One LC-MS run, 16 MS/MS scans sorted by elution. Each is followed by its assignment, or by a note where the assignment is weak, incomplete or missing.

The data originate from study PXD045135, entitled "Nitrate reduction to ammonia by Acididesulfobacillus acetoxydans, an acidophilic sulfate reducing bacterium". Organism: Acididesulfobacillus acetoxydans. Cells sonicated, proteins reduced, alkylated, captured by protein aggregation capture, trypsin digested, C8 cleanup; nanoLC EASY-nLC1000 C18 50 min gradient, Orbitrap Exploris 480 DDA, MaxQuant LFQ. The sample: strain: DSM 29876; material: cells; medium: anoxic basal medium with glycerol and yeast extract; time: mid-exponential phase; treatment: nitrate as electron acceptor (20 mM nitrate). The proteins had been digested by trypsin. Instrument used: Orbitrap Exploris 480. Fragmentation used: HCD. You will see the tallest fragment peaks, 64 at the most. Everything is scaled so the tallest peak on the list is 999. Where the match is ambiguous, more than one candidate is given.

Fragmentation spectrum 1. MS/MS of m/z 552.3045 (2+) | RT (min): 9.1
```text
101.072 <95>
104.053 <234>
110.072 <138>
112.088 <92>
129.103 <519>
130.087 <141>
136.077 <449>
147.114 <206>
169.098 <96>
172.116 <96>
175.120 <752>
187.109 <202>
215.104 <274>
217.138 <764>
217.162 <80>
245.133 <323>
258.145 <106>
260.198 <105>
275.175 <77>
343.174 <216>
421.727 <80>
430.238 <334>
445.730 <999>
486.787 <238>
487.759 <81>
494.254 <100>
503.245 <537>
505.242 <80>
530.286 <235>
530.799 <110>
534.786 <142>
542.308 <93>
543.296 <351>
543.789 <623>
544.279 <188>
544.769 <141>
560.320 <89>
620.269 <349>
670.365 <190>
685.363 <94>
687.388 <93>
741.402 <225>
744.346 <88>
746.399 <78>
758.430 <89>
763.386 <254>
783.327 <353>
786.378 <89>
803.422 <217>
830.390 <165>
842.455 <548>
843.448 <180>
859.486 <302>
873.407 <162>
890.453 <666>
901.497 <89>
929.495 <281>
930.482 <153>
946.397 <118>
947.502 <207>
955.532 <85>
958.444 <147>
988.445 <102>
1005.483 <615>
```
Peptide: MLTAQEVRR
Est. probability: 0.85
What each peak is: imm(Q) at 101.072; imm(M) at 104.053; imm(R-NH3) at 112.088; y1 at 175.120; a2 at 217.138; b2 at 245.133; y7-NH3++ at 421.727; y7++ at 430.238; y8++ at 486.787; y4-NH3 at 542.308; precursor-H2O++ at 543.296; precursor-NH3++ at 543.789; y5-NH3 at 670.365; y5 at 687.388; y6-NH3 at 741.402; y6 at 758.430; y7-NH3 at 842.455; y7 at 859.486; a8 at 901.497; b8 at 929.495; y8-NH3 at 955.532
Another precursor seems to contribute: ASYYDDSQR (2+), giving y4 at 505.242; y5 at 620.269; y6 at 783.327; y7 at 946.397

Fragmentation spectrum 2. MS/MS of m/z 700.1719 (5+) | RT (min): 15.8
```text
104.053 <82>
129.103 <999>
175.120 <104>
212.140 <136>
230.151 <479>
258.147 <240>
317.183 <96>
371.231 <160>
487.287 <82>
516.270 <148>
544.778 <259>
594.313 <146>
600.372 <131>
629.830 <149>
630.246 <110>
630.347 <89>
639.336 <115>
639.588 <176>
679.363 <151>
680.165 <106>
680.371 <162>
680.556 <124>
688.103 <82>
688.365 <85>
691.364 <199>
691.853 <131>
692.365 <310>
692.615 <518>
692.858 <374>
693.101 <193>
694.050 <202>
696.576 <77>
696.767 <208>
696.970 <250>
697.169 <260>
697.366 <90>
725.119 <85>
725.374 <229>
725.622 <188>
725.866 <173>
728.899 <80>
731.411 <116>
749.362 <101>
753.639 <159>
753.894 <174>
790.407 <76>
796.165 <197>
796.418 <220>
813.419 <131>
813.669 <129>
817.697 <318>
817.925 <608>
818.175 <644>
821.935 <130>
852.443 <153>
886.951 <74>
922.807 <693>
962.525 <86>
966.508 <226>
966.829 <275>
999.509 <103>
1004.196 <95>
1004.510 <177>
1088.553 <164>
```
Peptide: not identified

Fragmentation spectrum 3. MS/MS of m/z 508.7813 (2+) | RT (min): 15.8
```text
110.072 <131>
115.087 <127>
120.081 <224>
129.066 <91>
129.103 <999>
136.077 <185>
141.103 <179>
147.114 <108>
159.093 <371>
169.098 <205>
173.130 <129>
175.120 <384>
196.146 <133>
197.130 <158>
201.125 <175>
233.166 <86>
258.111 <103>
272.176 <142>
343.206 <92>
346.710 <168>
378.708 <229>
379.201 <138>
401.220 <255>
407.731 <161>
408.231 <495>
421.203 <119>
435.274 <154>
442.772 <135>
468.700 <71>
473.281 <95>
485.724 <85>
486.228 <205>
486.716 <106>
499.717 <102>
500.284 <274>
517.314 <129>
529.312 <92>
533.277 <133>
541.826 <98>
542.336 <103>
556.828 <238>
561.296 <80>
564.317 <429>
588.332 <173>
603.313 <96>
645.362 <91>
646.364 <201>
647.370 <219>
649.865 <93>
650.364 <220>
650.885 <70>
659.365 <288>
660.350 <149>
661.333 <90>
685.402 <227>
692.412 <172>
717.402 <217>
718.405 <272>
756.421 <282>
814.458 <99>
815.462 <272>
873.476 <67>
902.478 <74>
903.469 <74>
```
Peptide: VGSAGKQDVR
Est. probability: 0.20
Could also be: FIPADGGIAR [0.10]
More than one peptide fits the precursor and some of the fragments.
What each peak is (first sequence): a2 at 129.103; y1 at 175.120; y7-NH3++ at 378.708; b6 at 500.284; y5 at 645.362

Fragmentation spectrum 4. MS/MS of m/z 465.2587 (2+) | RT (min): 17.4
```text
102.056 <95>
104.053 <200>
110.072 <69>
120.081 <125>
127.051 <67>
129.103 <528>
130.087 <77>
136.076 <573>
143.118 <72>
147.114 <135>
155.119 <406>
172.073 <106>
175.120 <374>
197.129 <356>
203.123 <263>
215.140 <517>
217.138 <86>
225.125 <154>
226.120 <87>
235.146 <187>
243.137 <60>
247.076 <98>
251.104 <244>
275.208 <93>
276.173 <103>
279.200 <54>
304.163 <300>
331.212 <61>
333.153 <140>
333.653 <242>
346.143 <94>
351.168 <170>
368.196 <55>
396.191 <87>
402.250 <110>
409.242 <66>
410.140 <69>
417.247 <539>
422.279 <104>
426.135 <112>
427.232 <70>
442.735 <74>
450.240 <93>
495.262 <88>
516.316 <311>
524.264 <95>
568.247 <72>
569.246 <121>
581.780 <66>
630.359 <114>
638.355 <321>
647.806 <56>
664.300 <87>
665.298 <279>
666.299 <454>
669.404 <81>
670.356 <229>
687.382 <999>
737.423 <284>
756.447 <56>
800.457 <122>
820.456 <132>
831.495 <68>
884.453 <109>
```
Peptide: ELGNVLER
Est. probability: 0.99
What each peak is: a1 at 102.056; y1 at 175.120; a2 at 215.140; b2-H2O at 225.125; b2 at 243.137; y2 at 304.163; b4-H2O at 396.191; y3 at 417.247; b5-H2O at 495.262; y4 at 516.316; y5 at 630.359; y6-NH3 at 670.356; y6 at 687.382
Another precursor seems to contribute: VMDYM(ox)VSEFKK (3+), giving y1 at 147.114; y2 at 275.208; b3 at 346.143; y3 at 422.279; y5 at 638.355; y6 at 737.423; y7 at 884.453

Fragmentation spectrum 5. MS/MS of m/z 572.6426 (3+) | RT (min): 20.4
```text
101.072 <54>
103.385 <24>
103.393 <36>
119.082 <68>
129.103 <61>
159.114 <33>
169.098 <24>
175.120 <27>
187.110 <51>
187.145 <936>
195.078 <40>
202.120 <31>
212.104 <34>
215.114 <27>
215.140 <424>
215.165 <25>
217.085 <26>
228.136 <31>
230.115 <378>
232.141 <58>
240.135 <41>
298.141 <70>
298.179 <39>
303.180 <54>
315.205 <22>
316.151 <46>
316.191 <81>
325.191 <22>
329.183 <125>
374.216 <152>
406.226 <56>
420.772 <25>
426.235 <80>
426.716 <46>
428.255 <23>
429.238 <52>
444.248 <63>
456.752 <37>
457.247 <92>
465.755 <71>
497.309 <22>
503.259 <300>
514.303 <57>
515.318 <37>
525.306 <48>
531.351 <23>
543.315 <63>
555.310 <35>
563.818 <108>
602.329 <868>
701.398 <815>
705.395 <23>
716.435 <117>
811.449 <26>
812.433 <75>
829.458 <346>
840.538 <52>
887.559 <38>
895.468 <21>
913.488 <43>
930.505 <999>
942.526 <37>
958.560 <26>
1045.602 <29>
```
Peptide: unassigned
A peptide near this m/z would explain some peaks: TITQVVEAAGR (2+), giving y1 at 175.120; b2 at 215.140; y2 at 232.141; y3 at 303.180; y4 at 374.216; b4 at 444.248; y5 at 503.259; b5 at 543.315; y6 at 602.329; y7 at 701.398; y8 at 829.458; y9 at 930.505

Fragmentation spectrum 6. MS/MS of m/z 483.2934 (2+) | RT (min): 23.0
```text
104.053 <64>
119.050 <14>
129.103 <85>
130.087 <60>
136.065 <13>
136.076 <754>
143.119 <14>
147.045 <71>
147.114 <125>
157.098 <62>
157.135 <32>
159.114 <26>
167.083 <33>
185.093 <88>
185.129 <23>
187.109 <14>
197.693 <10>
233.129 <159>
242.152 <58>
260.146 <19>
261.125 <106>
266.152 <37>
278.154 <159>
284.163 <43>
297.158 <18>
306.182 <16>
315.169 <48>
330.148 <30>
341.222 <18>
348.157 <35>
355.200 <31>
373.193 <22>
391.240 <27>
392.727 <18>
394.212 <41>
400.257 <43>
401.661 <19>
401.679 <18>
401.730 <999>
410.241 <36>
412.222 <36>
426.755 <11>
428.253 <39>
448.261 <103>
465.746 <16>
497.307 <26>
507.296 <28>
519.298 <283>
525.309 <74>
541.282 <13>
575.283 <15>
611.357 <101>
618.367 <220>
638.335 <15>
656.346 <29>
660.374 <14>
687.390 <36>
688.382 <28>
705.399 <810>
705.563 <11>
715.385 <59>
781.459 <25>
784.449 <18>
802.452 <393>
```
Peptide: no confident match
A peptide near this m/z would explain some peaks: YPSVAGIMK (2+), giving y1 at 147.114; b2 at 261.125; y2 at 278.154; b3 at 348.157; y3 at 391.240; y4 at 448.261; y5 at 519.298; b6 at 575.283; y6 at 618.367; y7 at 705.399; y8 at 802.452

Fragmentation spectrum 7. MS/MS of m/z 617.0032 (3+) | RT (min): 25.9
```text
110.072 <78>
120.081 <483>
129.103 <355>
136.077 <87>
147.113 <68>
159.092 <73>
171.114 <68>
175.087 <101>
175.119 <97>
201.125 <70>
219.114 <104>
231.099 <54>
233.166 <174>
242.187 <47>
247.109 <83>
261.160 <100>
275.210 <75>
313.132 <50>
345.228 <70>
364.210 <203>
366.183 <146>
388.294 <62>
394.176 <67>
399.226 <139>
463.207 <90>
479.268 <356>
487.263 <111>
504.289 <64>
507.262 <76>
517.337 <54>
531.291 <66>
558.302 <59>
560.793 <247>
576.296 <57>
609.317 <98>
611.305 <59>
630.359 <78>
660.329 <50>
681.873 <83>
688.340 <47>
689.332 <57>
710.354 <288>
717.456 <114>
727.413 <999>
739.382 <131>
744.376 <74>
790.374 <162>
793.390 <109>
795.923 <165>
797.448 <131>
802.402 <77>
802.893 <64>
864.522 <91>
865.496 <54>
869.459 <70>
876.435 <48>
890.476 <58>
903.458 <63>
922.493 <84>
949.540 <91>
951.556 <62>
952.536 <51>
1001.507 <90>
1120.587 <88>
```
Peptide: no reliable match

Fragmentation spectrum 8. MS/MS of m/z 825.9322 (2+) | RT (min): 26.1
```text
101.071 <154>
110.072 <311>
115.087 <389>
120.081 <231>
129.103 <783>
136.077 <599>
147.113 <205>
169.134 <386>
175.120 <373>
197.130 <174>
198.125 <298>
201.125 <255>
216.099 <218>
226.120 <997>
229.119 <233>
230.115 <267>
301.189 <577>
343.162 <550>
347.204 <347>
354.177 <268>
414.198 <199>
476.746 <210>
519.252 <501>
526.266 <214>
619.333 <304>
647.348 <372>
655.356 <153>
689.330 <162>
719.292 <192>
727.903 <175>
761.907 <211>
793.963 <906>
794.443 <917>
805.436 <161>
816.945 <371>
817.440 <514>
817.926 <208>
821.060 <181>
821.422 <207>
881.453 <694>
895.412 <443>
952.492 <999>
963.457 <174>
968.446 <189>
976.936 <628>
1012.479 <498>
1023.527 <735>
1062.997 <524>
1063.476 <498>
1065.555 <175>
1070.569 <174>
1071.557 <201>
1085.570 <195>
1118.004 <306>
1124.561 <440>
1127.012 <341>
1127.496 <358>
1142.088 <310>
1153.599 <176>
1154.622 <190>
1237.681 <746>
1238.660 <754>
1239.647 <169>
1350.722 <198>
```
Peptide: DLNAPFNYVDQVKK
Est. probability: 0.70
What each peak is: imm(Q) at 101.071; imm(F) at 120.081; y1-H2O at 129.103; imm(Y) at 136.077; y1 at 147.113; a2 at 201.125; b2 at 229.119; b3 at 343.162; b4 at 414.198; y10++ at 619.333

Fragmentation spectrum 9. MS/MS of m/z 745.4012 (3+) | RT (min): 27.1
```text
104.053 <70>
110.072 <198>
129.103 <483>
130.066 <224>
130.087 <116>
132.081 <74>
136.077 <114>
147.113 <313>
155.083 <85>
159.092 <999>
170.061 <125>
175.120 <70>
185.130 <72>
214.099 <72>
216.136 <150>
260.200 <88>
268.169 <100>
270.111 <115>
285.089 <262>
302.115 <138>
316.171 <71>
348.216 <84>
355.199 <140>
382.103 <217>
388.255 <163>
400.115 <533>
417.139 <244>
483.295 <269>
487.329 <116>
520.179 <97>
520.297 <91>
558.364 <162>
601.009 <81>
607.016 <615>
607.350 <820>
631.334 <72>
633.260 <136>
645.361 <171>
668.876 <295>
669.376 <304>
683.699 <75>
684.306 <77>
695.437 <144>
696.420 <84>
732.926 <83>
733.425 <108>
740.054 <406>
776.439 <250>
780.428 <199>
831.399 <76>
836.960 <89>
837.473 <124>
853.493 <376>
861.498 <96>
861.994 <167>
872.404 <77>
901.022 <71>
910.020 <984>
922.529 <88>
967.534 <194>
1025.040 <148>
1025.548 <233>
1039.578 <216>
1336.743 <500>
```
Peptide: not identified

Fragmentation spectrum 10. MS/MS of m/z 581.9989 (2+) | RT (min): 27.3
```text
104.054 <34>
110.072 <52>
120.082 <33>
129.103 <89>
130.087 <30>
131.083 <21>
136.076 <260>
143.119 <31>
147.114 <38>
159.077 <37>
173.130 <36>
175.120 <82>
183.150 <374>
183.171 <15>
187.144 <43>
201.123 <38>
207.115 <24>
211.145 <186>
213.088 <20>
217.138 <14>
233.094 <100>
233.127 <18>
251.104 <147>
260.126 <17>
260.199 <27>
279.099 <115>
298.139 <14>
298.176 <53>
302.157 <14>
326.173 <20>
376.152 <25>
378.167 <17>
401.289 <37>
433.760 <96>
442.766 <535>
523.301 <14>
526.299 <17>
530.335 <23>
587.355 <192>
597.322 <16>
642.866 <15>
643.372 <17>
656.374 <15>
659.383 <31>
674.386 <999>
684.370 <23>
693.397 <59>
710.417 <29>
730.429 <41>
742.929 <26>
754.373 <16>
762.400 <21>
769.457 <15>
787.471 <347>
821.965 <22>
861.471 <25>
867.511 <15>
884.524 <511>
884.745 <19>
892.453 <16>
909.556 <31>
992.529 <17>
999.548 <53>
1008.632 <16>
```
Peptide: unassigned
A peptide near this m/z would explain some peaks: YDPLSGELIR (2+), giving y1 at 175.120; b2 at 279.099; b3 at 376.152; y3 at 401.289; y5 at 587.355; y6 at 674.386; y7 at 787.471; y8 at 884.524; y9 at 999.548

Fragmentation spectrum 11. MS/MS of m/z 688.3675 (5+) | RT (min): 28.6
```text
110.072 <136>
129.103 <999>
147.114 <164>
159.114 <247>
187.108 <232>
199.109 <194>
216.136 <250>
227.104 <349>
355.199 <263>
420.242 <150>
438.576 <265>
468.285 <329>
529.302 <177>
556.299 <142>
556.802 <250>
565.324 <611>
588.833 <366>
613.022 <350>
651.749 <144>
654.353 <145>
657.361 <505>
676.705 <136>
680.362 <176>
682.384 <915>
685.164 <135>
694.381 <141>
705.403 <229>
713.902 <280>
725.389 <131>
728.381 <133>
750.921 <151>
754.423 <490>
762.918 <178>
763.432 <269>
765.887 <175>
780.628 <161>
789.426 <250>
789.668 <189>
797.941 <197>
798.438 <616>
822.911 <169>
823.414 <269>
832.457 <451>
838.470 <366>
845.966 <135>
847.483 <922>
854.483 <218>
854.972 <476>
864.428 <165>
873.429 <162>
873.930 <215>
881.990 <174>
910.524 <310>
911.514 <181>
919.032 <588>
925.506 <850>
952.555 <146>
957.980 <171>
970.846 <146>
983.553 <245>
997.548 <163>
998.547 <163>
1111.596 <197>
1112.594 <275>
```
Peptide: unassigned

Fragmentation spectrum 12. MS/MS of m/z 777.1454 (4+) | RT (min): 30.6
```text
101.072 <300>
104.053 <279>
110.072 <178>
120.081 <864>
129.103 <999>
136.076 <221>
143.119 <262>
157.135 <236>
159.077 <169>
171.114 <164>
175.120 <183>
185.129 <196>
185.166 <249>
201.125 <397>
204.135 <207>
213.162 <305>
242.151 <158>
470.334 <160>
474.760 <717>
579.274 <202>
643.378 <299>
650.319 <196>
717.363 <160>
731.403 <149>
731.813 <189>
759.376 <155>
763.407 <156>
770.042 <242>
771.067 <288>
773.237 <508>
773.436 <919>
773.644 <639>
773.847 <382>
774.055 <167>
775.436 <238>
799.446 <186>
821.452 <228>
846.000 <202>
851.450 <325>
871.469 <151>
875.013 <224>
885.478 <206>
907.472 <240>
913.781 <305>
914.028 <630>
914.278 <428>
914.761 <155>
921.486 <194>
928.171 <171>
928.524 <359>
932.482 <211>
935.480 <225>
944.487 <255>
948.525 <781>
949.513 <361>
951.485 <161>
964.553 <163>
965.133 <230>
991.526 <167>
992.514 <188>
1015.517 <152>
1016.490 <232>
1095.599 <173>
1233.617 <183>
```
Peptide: none found

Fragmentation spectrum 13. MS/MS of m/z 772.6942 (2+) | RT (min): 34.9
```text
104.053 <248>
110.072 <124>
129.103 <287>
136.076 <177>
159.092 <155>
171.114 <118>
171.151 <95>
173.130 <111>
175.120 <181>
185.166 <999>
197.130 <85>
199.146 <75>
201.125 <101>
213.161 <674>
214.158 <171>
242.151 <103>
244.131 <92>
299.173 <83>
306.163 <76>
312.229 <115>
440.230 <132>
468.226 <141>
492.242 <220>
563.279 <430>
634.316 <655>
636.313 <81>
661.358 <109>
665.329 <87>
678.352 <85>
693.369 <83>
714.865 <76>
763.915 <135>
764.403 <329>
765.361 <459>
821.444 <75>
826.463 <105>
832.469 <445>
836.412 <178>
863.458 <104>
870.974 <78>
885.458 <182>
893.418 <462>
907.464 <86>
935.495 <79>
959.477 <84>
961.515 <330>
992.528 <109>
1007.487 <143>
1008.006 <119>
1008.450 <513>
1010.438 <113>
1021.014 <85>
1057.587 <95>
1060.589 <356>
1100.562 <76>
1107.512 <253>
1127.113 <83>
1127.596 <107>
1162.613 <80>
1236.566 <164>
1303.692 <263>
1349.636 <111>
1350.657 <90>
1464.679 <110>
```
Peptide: unassigned
A peptide near this m/z would explain some peaks: IVVAYDKTGKPITTHDLEVDGAMAAWMR (4+), giving y1 at 175.120; b2 at 213.161; b3 at 312.229; y3 at 492.242; y4 at 563.279; y5 at 634.316; b6 at 661.358; y8 at 893.418; y10 at 1107.512; y12 at 1349.636

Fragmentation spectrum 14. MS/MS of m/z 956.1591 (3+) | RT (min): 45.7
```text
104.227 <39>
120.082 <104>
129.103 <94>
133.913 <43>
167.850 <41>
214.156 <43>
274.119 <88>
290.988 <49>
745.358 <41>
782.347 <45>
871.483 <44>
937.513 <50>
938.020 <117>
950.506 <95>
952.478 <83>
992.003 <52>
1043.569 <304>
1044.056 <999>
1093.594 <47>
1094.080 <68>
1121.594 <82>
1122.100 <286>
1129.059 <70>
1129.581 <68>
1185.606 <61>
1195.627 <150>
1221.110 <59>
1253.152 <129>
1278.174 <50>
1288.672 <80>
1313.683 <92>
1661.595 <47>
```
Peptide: no reliable match

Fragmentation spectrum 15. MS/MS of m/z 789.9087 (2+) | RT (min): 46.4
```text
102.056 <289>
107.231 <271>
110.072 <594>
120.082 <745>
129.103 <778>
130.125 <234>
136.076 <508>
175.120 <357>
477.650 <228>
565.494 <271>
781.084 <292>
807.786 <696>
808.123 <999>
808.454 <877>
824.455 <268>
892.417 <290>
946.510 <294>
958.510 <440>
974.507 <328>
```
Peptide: unassigned

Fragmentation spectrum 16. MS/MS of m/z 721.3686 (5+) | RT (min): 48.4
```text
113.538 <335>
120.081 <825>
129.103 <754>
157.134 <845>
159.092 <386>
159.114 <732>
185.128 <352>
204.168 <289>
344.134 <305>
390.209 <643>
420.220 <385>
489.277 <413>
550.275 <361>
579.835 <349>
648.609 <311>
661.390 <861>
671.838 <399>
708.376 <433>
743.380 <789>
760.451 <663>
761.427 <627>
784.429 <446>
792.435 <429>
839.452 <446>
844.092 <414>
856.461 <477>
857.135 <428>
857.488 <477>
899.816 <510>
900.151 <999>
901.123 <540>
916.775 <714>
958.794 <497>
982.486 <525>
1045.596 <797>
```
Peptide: unknown